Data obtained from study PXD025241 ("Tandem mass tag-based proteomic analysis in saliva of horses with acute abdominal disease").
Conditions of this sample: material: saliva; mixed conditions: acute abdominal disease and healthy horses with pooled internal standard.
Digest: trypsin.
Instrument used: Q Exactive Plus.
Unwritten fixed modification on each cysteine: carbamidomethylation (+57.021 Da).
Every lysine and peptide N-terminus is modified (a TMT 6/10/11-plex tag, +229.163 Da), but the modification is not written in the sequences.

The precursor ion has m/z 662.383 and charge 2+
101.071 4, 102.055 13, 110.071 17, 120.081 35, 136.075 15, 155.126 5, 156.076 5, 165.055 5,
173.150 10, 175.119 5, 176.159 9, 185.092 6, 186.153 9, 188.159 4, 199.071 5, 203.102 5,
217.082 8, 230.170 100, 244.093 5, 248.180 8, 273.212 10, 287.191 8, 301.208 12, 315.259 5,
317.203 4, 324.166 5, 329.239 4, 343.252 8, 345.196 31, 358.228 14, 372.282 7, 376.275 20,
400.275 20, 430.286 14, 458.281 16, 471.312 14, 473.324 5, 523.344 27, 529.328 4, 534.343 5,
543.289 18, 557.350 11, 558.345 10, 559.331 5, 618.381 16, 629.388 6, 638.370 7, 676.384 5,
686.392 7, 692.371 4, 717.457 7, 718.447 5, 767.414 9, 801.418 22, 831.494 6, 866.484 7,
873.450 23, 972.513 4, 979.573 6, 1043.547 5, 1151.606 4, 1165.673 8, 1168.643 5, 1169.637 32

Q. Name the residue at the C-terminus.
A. Lysine (K).

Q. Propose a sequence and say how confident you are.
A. DLVEDFK (99%)

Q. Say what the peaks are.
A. {"102.055": "Imm-E", "120.081": "Imm-F", "230.170": "tag ion", "317.203": "a1", "345.196": "b1", "376.275": "y1", "430.286": "a2", "458.281": "b2", "523.344": "y2", "557.350": "b3", "638.370": "y3", "686.392": "b4", "767.414": "y4", "801.418": "b5", "866.484": "y5", "979.573": "y6"}

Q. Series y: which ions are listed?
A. y1, y2, y3, y4, y5 and y6.